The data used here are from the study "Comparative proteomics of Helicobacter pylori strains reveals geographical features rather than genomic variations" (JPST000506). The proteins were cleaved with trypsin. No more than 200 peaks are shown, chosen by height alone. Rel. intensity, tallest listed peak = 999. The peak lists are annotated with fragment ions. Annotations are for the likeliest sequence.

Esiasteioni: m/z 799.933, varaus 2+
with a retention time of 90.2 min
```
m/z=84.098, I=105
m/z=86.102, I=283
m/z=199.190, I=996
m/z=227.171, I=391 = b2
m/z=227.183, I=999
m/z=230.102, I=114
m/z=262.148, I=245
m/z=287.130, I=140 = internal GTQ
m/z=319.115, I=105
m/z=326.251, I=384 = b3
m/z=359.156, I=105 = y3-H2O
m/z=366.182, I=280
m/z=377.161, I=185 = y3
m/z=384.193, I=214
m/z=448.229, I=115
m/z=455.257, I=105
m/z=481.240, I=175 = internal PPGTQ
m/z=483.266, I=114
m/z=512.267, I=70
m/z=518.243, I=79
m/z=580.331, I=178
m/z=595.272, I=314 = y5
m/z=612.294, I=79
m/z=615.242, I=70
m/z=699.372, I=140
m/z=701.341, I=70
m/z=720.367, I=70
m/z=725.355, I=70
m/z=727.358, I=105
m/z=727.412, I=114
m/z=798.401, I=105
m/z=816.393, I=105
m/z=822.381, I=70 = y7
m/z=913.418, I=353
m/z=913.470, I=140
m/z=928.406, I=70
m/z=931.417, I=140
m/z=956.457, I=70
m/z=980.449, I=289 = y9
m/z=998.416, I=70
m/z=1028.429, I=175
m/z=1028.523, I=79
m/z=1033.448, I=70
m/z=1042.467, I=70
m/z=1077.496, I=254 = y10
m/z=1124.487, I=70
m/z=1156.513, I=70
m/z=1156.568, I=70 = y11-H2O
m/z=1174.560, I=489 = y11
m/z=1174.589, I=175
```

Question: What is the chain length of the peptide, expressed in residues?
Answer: Residues: 15.

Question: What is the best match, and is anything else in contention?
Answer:
  IIVVPPGTQVFADDK 99%

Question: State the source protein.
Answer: Obg family GTPase CgtA (cgtA, A0A2T6SJS4, Helicobacter pylori), residues 86 to 100; number of other genes with the same peptide: 2.